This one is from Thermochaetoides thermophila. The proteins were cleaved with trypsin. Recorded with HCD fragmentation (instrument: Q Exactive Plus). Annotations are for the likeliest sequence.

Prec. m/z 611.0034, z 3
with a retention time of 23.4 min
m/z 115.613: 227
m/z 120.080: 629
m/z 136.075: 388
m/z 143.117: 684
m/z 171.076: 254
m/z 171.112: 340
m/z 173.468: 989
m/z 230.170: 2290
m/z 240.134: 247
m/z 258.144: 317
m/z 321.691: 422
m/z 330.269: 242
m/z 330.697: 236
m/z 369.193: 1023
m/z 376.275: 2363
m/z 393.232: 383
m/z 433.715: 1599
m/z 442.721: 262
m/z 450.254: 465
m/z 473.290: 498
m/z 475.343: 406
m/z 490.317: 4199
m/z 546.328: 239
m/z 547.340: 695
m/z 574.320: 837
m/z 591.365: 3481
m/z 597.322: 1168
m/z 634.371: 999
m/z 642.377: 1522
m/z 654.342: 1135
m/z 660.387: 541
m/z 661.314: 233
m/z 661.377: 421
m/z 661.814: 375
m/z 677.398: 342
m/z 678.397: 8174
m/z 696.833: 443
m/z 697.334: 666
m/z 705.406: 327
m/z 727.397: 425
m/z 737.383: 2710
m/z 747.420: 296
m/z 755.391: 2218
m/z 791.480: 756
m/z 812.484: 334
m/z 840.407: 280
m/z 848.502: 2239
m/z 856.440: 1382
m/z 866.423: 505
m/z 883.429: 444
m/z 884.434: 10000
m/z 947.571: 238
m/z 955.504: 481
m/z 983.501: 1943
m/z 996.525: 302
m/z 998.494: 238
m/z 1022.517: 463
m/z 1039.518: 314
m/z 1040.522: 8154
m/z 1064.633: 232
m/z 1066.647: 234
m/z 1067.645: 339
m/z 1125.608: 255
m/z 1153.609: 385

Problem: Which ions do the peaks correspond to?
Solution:
120.080: immonium F
136.075: immonium Y
143.117: int GI-CO
171.112: int GI
230.170: cleaved tag
240.134: int GIS-H2O
258.144: int GIS
330.697: y4-H2O++
376.275: y1
393.232: b1
450.254: b2
473.290: y2-NH3
490.317: y2
591.365: y3
597.322: b3
654.342: b4
660.387: y4-H2O
678.397: y4
727.397: a5
737.383: b5-H2O
755.391: b5
791.480: y5
848.502: y6
856.440: a6
866.423: b6-H2O
884.434: b6
947.571: y7
955.504: a7
983.501: b7
1022.517: b8-H2O
1040.522: b8
1125.608: a9
1153.609: b9

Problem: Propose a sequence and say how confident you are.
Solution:
1. [TMT6plex]-YGFGTEVGISTNK[TMT6plex] (confidence 99%)

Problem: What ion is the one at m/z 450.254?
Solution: The signal at m/z 450.254 is annotated b2: the first 2 residues (YG), charge 1+.

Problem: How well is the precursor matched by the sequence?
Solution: Using the theoretical m/z of 611.0049, one obtains an error of -2.5 ppm.

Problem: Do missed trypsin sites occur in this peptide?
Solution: No, none.